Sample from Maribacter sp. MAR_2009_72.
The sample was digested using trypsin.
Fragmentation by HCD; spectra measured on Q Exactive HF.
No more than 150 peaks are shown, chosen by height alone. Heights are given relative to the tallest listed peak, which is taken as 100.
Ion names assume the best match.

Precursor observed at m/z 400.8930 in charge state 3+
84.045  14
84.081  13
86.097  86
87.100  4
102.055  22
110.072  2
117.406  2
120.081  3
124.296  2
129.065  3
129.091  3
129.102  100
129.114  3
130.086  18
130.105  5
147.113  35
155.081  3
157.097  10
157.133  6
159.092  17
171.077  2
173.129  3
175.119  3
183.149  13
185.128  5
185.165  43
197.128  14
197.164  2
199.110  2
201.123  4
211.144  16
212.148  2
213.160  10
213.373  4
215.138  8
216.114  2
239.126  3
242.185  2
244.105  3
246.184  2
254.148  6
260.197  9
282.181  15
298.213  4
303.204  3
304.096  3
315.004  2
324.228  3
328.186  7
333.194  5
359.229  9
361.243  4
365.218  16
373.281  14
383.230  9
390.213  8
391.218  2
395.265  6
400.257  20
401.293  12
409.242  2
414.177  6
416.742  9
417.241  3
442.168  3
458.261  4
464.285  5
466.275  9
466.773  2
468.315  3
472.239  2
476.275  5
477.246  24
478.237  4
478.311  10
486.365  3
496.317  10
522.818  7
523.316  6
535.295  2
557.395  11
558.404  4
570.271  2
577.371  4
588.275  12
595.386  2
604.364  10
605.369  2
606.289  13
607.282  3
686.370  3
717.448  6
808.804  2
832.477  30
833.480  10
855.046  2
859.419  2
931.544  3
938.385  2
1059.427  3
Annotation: y1 +K at 147.113, y2 +W at 333.194, y3 +G at 390.213, y4 +S at 477.246, y4++ at 239.126, y5 +E at 606.289, b2 +IP at 211.144, b3 +I at 324.228, b4 +A at 395.265, b5 +T at 496.317, b6 +V at 595.386, y1-H2O at 129.102, y1-NH3 at 130.086, y5-H2O at 588.275, y10-H2O++ at 535.295, b6-H2O at 577.371, a2 at 183.149, a5 at 468.315, int. PIA at 282.181, int. PIAT at 383.230, imm(E-H2O) at 84.045, imm(K-NH3) at 84.081, imm(L/I) at 86.097, imm(E) at 102.055, imm(W) at 159.092, imm(L/I) isotope at 87.100, y1-H2O isotope at 130.105, b2 isotope at 212.148, y3 isotope at 391.218
Candidate: IPIATVESGWK
Confidence: 99%
PTMs: none
Formula: C56H89N13O16
Theoretical neutral mass: 1199.6550 Da
Backbone bonds with an ion: 9 of 10
Measured neutral mass: 1199.657 Da
Probably mixed in: GVLVDIKDTIK, charge 3, m/z 400.91; its peaks: b2 at 157.097, y2 at 260.197, y3 at 361.243, y4 at 476.275, y5 at 604.364, y6 at 717.448, y7 at 832.477, y8 at 931.544